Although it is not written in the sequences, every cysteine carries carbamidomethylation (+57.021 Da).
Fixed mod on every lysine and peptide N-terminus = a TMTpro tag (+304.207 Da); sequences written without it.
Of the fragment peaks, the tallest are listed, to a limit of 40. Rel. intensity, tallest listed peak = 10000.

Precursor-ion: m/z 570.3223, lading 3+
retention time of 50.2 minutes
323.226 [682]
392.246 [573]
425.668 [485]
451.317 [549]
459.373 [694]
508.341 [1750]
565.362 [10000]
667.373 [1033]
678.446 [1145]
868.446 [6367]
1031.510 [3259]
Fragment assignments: 451.317 is y1, 508.341 is y2, 565.362 is y3, 678.446 is y4, 392.246 is b1, 667.373 is b4, 868.446 is b7, 1031.510 is b8
Peptide: SFGASGGYIGGK
P(correct): 0.99
Elemental formula: C65[13C]14H123N15[15N]4O22 | Precursor mass error: +0.6 ppm | Share of listed intensity explained: 93% | Bonds covered: 7 of 11 | From protein: Serine palmitoyltransferase 2 (SPTLC2, O15270) | Taxon: Homo sapiens | Neutral mass: 1707.945 Da | Order not fixed by the main ion series: F2-A4, S5-G7

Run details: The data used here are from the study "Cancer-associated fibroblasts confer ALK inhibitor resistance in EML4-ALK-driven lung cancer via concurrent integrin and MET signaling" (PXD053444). The sample derives from Homo sapiens. Experimental condition: run type: fraction series; extract: whole proteome (no phospho-enrichment); tmt channels: vehicle (DMSO) or ALK inhibitor (AL1), monoculture or coculture with fibroblasts, 4 replicates each; fraction: 21. Cleaved with trypsin. Spectra were acquired on Q Exactive.